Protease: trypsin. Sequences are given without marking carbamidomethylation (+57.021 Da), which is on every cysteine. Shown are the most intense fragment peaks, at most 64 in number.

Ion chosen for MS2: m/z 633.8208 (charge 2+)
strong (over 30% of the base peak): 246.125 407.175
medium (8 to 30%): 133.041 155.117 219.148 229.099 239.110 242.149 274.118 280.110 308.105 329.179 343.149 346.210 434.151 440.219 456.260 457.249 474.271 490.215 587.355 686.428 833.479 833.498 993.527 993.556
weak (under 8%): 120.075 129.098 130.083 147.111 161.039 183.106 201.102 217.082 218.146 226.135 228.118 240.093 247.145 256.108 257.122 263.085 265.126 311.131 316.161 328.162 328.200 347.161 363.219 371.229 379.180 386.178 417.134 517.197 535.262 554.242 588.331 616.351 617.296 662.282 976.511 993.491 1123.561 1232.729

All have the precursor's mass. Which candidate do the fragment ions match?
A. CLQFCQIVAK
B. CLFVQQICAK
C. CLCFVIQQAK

C, CLCFVIQQAK. For the b and y ions, the match counts are 4 for A, 4 for B and 10 for C.

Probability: 99%
Assignments:
* 246.125 = a2
* 407.175 = int. CFV
* 434.151 = b3
* 329.179 = y3-NH3
* 308.105 = int. CF
* 280.110 = int. CF-CO
* 274.118 = b2
* 457.249 = y4-NH3
* 686.428 = y6
* 133.041 = a1
* 587.355 = y5
* 456.260 = y4-H2O
* 242.149 = int. IQ
* 474.271 = y4
* 346.210 = y3
* 993.527 = y8
* 219.148 = int. FV-CO
* 833.479 = y7
* 328.200 = y3-H2O
* 247.145 = int. FV
* 976.511 = y8-NH3
* 662.282 = b5-H2O
* 218.146 = y2
* 147.111 = y1
* 256.108 = b2-H2O
* 328.162 = int. QQA